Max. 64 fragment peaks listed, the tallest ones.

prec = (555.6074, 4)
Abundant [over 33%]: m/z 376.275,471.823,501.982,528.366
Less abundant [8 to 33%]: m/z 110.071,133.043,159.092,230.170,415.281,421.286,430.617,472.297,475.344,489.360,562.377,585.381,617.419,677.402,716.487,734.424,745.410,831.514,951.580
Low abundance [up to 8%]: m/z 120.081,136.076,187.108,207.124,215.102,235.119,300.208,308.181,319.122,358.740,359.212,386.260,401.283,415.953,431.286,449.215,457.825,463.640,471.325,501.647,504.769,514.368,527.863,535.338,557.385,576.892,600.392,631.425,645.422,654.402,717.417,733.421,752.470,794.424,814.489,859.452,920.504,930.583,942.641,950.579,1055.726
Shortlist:
1. [TMT6plex]-EK[TMT6plex]LILPHVDVQLK[TMT6plex] (prob. 99%)
Modified residues: a TMT 6/10/11-plex tag on the N-terminus, a TMT 6/10/11-plex tag on K2 and a TMT 6/10/11-plex tag on K13 | Error: -0.7 ppm | Matched intensity: 63% | Source protein: Isocitrate dehydrogenase [NADP], mitochondrial (Idh2, P54071) | Position in protein: 68-80 | Organism: Mus musculus | Observed mass: 2218.400 Da | Residues whose order the peaks leave open: none
Fragment assignments:
110.071	Imm-H
187.108	int. VD-CO
207.124	int. PH-CO
215.102	int. VD
230.170	whole tag
235.119	int. PH
358.740	b2 2+
359.212	b1
376.275	y1
415.281	b3 2+
430.617	b7 3+
449.215	int. PHVD
463.640	b8 3+
471.823	b4 2+
489.360	y2
501.982	b9 3+
528.366	b5 2+
576.892	b6 2+
600.392	y3-NH3
617.419	y3
645.422	b7 2+
716.487	y4
752.470	b9 2+
814.489	y5-NH3
831.514	y5
930.583	y6
942.641	b4
1055.726	b5

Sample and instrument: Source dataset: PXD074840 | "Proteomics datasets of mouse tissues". The sample material stems from Mus musculus. Enzyme: trypsin. Fragmentation was carried out by HCD, with Orbitrap Exploris 240 as the instrument.